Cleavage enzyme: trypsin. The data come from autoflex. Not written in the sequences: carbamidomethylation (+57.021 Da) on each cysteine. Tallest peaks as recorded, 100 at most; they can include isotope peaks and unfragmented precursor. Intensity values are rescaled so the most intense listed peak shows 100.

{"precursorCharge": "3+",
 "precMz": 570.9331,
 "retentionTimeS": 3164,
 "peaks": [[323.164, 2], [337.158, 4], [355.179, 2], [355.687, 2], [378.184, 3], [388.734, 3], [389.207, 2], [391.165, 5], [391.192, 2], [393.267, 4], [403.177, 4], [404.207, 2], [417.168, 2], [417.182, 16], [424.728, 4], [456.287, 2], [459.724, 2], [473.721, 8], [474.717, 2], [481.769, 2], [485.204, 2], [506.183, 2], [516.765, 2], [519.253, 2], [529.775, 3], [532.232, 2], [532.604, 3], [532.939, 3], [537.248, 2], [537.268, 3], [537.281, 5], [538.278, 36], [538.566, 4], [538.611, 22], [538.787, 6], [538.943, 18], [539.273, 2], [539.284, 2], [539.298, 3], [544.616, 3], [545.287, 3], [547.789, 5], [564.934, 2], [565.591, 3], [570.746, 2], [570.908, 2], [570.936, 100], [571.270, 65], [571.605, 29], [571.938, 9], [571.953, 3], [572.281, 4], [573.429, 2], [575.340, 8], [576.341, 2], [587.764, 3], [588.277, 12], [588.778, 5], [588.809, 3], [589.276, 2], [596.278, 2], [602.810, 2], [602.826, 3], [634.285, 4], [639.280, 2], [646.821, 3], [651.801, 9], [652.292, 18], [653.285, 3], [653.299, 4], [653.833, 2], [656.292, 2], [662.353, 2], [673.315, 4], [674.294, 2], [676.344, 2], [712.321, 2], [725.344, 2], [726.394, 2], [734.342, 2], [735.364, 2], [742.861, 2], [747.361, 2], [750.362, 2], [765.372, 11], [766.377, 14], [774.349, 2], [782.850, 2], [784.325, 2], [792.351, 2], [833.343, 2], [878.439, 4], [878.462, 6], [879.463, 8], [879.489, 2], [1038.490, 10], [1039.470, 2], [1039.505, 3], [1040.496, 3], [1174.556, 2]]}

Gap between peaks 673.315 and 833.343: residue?
gap=160.028; residue=cysteine (C) with carbamidomethylation; residue mass=160.031

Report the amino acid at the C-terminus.
It is lysine (K).

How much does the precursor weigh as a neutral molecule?
Using (m/z − 1.00728) × 3, the mass is 1709.777 Da.

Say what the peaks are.
537.268 y4; 652.292 y5 +D; 765.372 y6 +L; 878.462 y7 +L; 1038.490 y8 +C; 588.277 y9 2+ +H; 673.315 b5; 337.158 b5 2+; 833.343 b6 +C; 417.182 b6 2+; 473.721 b7 2+ +L; 1174.556 b9 +LD; 587.764 b9 2+; 651.801 b10 2+ +Q; 725.344 b11 2+ +F; 782.850 b12 2+ +D; 391.192 y3-H2O; 519.253 y4-H2O; 634.285 y5-H2O; 747.361 y6-H2O; 575.340 b5-H3PO4; 656.292 b5-NH3; 735.364 b6-H3PO4; 424.728 b7-H3PO4 2+; 538.787 b9-H3PO4 2+; 602.810 b10-H3PO4 2+; 676.344 b11-H3PO4 2+; 774.349 b12-NH3 2+; 538.278 precursor-H3PO4 3+; 564.934 precursor-H2O 3+; 570.936 precursor 3+; 538.611 precursor-H3PO4 3+ iso1; 538.943 precursor-H3PO4 3+ iso2; 539.273 precursor-H3PO4 3+ iso3; 539.284 b9-H3PO4 2+ iso1; 571.270 precursor 3+ iso1; 571.605 precursor 3+ iso2; 571.938 precursor 3+ iso3; 576.341 b5-H3PO4 iso1; 588.778 y9 2+ iso1; 589.276 y9 2+ iso2; 653.299 y5 iso1

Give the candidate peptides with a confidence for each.
1. RVS[+79.9663]LHCLLDQFDK - very high, 99%